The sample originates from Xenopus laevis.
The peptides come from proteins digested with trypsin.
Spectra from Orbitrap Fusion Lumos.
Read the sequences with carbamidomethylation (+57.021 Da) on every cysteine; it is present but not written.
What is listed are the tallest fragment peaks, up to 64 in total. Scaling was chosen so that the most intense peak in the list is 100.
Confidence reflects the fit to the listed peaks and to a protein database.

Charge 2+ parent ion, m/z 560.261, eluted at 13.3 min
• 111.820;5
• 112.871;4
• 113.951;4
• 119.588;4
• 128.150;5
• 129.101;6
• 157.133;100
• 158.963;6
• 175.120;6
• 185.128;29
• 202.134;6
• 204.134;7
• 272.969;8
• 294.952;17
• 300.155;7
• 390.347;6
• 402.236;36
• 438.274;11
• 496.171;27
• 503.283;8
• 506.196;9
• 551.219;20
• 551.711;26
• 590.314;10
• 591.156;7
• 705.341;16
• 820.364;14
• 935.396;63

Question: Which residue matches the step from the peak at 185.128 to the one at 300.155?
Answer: For a gap of 115.027, the match is aspartate (D), with residue mass 115.027.

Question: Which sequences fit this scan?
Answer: ALDDDSTPTGK - confident

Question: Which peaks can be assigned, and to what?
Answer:
m/z 204.134: y2+
m/z 402.236: y4+
m/z 503.283: y5+
m/z 590.314: y6+
m/z 705.341: y7+
m/z 820.364: y8+
m/z 935.396: y9+
m/z 185.128: b2+
m/z 300.155: b3+
m/z 129.101: y1-H2O+
m/z 157.133: a2+

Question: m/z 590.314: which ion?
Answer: The peak at m/z 590.314 belongs to y6+, i.e. the last 6 residues (STPTGK), charge 1+.

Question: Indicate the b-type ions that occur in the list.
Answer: b2 and b3.

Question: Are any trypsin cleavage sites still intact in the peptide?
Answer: There are none.

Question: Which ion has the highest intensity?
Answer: The signal at m/z 157.133 is annotated a2+: the first 2 residues (AL), charge 1+, minus CO.